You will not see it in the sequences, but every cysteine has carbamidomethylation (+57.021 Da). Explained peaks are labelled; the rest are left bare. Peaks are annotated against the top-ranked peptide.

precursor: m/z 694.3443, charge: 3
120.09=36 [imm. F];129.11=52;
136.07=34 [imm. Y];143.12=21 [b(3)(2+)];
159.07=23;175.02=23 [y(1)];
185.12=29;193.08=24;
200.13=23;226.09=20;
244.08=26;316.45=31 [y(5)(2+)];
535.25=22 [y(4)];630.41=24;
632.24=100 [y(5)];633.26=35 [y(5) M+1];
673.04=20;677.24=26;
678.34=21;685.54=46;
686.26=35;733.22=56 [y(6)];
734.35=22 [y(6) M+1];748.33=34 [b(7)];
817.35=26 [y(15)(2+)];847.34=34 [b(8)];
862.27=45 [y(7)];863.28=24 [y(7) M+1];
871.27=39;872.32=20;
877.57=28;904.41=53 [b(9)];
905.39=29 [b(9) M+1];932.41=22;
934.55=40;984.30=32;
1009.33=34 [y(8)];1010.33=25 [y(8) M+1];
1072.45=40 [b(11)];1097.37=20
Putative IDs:
* KGVYTAQVGPAFETPAECR (0.99)
PTMs: only the fixed ones
Elemental formula: C91H141N25O29S
Theoretical neutral mass: 2080.0048 Da
Backbone bonds with an ion: 11 of 18
Source protein: Purine nucleoside phosphorylase (A0A913Y5P9)
Residues: 200-218
Precursor neutral mass: 2080.011 Da
Order not shown by the fragments: K1-V3, T5-Q7, P10-A11, A16-C18

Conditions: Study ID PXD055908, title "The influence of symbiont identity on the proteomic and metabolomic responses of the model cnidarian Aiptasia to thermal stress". The sample comes from Exaiptasia diaphana. Recorded for this sample: material: host tissue fraction (symbionts removed). Proteins were cut into peptides with trypsin. The spectra come from Orbitrap Fusion Lumos, and fragmentation was by HCD. Low-resolution MS/MS; allow 0.5 m/z on fragment masses.